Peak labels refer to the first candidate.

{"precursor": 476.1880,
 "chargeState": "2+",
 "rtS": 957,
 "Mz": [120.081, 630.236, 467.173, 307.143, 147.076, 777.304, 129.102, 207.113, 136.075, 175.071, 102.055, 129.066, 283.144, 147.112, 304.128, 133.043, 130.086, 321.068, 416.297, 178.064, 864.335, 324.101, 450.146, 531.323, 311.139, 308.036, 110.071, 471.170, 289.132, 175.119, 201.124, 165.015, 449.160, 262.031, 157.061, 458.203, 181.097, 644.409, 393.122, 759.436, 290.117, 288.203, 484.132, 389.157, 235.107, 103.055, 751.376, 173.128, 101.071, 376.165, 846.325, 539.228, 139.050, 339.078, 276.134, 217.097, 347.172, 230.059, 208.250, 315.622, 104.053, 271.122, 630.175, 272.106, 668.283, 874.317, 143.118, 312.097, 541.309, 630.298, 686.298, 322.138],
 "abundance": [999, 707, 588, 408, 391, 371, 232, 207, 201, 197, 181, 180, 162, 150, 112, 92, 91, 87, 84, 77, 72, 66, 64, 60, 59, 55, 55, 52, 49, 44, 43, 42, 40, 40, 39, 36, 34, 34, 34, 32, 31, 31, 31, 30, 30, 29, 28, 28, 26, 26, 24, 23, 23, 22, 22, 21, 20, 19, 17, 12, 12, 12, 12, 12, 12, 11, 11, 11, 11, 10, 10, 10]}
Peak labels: y1 at 147.112 | y2 at 307.143 | y3 at 467.173 | y4 at 630.236 | y4²⁺ at 315.622 | y5 at 777.304 | y5²⁺ at 389.157 | y6 at 864.335 | b2 at 175.071 | b3 at 322.138 | y1-H2O at 129.102 | y1-NH3 at 130.086 | y2-H2O at 289.132 | y2-NH3 at 290.117 | y3-H2O at 449.160 | y3-NH3 at 450.146 | y6-H2O at 846.325 | b2-H2O at 157.061 | b3-H2O at 304.128 | a2 at 147.076 | internal-SF-CO at 207.113 | internal-SF-H2O at 217.097 | internal-SF at 235.107 | internal-FY-CO at 283.144 | internal-FY at 311.139 | internal-C[Carbamidomethyl]C[Carbamidomethyl] at 321.068 | internal-YC[Carbamidomethyl] at 324.101 | internal-FYC[Carbamidomethyl] at 471.170 | internal-YC[Carbamidomethyl]C[Carbamidomethyl] at 484.132 | imm F at 120.081 | imm C(cam) at 133.043 | imm Y at 136.075
Likeliest peptide: SSFYC[Carbamidomethyl]C[Carbamidomethyl]K
Confidence: 0.99
Molecular formula: C40H58N10O13S2 | Theoretical neutral mass: 950.3626 Da | Error: -1.2 ppm | Intensity explained: 79% | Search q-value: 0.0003 | Species: Homo sapiens | Observed mass: 950.361 Da | Residues the ladder does not order: none

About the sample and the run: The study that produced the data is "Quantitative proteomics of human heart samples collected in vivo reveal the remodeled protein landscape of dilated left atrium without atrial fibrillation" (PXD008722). Origin (species): Homo sapiens. Sample details: material: right atrium biopsy; clinical group: mitral valve regurgitation; fraction: 2. The proteins were cleaved with trypsin. MS instrument: Q Exactive | fragmentation: HCD.